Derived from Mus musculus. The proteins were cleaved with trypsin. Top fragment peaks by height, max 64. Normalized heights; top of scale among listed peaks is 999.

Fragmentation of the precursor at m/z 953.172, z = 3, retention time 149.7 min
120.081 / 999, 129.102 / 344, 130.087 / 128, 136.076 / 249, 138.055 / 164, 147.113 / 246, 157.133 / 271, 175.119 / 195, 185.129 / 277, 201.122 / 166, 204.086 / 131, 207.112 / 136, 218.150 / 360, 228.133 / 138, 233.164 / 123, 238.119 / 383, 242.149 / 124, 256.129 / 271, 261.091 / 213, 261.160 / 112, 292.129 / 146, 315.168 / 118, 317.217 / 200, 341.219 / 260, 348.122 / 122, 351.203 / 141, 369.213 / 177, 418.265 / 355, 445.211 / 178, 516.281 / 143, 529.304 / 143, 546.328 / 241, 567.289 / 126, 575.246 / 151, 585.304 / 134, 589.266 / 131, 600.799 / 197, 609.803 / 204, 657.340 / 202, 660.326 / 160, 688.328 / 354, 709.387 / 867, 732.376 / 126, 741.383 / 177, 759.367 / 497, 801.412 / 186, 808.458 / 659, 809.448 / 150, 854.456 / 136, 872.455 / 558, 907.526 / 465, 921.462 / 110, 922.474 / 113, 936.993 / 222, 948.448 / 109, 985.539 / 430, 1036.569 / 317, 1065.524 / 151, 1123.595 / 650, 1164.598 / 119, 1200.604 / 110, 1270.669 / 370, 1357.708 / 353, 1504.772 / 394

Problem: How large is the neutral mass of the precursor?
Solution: The value is 2856.494 Da, the product of (m/z − 1.00728) and 3.

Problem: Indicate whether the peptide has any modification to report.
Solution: No, there is none to report.

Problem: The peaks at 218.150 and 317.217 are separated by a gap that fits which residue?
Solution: The gap amounts to 99.067; the matching residue is valine (V) at residue mass 99.068.

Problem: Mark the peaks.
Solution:
mz,ion
147.113,y1 +K
218.150,y2 +A
317.217,y3 +V
418.265,y4 +T
546.328,y5 +Q
709.387,y6 +Y
808.458,y7 +V
907.526,y8 +V
1036.569,y9 +E
1123.595,y10 +S
1270.669,y11 +F
1357.708,y12 +S
1504.772,y13 +F
936.993,y17²⁺
185.129,b2 +AI
445.211,b4 +ME
589.266,b6 +SG
688.328,b7 +V
759.367,b8 +A
872.455,b9 +L
985.539,b10 +L
129.102,y1-H2O
130.087,y1-NH3
201.122,y2-NH3
529.304,y5-NH3
157.133,a2
228.133,int. GVA
233.164,int. IF-CO
238.119,int. PGT-H2O
256.129,int. PGT
261.091,int. ME
261.160,int. IF
292.129,int. YQ
315.168,int. SGVA
341.219,int. GVAL
348.122,int. MES
369.213,int. LPGT
516.281,int. PGTIF
120.081,F immonium
136.076,Y immonium

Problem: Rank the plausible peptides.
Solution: AIMESGVALLPGTIFSFSEVVYQTVAK (confident)

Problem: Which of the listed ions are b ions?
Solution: b2, b4, b6, b7, b8, b9 and b10.

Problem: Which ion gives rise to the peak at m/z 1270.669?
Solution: m/z 1270.669 is due to y11, that is, the last 11 residues (FSEVVYQTVAK), charge 1+.